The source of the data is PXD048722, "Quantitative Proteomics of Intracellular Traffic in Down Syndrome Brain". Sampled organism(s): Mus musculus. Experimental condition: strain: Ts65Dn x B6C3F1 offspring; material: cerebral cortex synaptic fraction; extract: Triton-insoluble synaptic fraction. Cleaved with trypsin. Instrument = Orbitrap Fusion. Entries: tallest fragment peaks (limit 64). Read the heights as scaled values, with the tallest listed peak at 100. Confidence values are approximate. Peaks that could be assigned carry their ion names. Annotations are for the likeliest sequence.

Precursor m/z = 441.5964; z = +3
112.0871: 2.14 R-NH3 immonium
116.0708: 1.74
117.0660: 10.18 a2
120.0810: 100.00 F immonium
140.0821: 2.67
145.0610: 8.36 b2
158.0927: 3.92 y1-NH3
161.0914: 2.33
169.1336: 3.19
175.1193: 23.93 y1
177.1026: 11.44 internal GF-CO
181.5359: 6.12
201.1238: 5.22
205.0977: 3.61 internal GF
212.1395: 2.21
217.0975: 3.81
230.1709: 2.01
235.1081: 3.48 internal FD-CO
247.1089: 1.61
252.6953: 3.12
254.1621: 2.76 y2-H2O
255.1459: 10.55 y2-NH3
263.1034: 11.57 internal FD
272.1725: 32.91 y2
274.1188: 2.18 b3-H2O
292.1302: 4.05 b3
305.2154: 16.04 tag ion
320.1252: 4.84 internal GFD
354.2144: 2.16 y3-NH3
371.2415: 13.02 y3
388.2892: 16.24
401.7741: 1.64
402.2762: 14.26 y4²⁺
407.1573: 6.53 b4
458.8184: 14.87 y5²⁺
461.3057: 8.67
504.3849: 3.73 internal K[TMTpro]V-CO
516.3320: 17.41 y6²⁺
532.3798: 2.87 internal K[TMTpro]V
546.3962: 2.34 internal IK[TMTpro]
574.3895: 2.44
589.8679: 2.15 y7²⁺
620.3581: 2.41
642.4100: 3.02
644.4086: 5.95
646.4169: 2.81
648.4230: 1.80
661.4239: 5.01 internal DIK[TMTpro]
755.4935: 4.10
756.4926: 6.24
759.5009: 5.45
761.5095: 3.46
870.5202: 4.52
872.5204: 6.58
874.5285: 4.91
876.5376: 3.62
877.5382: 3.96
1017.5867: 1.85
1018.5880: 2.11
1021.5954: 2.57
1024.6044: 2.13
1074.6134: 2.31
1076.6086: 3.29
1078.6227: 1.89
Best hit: SGFDIK[TMTpro]VPR
P(correct): 99%
Calculated mass: 1321.7679 Da
Mass error: -0.4 ppm
Source protein: Cytoplasmic FMR1-interacting protein 1 (Cyfip1, Q7TMB8)
Taxon: Mus musculus
Residues whose order the peaks leave open: S1-G2